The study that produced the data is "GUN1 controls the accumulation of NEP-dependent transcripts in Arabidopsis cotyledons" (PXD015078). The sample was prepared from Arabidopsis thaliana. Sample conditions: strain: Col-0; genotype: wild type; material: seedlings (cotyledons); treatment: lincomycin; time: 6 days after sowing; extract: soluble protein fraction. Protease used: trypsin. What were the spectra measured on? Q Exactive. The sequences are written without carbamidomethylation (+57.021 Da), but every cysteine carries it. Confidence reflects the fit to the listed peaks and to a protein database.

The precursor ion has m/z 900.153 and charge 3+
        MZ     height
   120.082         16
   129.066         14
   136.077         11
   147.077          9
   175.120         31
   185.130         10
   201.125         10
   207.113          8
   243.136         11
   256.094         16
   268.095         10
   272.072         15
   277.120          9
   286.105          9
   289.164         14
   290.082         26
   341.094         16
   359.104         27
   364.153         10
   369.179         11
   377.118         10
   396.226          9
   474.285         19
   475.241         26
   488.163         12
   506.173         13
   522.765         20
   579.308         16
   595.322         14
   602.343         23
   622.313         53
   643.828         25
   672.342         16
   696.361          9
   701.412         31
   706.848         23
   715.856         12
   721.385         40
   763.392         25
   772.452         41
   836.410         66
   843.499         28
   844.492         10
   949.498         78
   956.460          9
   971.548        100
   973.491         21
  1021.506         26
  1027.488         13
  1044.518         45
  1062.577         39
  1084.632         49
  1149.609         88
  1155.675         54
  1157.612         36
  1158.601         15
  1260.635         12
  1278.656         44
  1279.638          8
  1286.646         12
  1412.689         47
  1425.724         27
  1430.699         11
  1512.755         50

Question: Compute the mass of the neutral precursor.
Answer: The expression (m/z − 1.00728) × 3 evaluates to 2697.437 Da.

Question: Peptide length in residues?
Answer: Length: 26 residues.

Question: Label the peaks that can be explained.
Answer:
175.120	y1 +R
474.285	y3 +WL
602.343	y4 +Q
701.412	y5 +V
772.452	y6 +A
971.548	y9 +AGA
1084.632	y10 +I
1155.675	y11 +A
396.226	b4
595.322	b6 +AQ
1044.518	b10
1157.612	b11 +L
1286.646	b12 +E
1430.699	b14 +GS
956.460	b9-NH3
1027.488	b10-NH3
1412.689	b14-H2O
136.077	imm(Y)

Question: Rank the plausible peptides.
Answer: LGPQAQTNYALEGSIAIAGAAVQWLR
Conf.: very strong
Alternatives: -

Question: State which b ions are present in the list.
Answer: b4, b6, b10, b11, b12 and b14.

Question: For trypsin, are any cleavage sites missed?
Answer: No missed cleavages.

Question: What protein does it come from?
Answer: Glycerol kinase (GLPK, Q9M8L4), residues 303 to 328; it is shared, with other genes numbering 2.

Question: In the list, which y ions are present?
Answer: y1, y3, y4, y5, y6, y9, y10 and y11.